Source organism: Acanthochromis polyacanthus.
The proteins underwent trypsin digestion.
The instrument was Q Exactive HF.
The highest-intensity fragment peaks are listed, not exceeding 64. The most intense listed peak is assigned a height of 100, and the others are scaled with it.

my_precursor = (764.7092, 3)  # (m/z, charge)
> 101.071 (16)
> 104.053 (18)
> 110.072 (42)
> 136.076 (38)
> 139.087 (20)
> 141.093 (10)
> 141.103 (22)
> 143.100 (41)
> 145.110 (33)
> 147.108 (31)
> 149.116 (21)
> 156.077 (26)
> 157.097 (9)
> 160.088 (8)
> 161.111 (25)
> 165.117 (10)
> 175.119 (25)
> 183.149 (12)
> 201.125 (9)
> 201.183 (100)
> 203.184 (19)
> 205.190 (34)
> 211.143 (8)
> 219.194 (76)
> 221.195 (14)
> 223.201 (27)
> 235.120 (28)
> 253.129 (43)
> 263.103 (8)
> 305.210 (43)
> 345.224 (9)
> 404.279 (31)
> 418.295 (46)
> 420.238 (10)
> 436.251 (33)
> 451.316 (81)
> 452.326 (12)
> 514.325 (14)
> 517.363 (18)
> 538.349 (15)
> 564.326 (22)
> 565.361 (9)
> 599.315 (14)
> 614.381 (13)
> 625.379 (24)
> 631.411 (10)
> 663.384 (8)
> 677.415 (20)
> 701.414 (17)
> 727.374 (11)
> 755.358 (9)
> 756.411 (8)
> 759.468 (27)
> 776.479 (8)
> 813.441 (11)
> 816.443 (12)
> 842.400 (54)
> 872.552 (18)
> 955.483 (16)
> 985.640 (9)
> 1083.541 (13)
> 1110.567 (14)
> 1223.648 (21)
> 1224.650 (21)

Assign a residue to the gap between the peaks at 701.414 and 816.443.
The two peaks differ by 115.029; this matches aspartate (D), residue mass 115.027.

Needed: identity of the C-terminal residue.
The residue is lysine (K).

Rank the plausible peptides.
(+304.21)-MYQDIQFDMDSYK(+304.21) (99%)

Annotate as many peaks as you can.
101.071 imm. Q | 104.053 imm. M | 136.076 imm. Y | 305.210 intact tag | 436.251 b1 | 451.316 y1 | 599.315 b2 | 614.381 y2 | 701.414 y3 | 727.374 b3 | 816.443 y4 | 842.400 b4 | 955.483 b5 | 1083.541 b6

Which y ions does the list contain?
y1, y2, y3 and y4.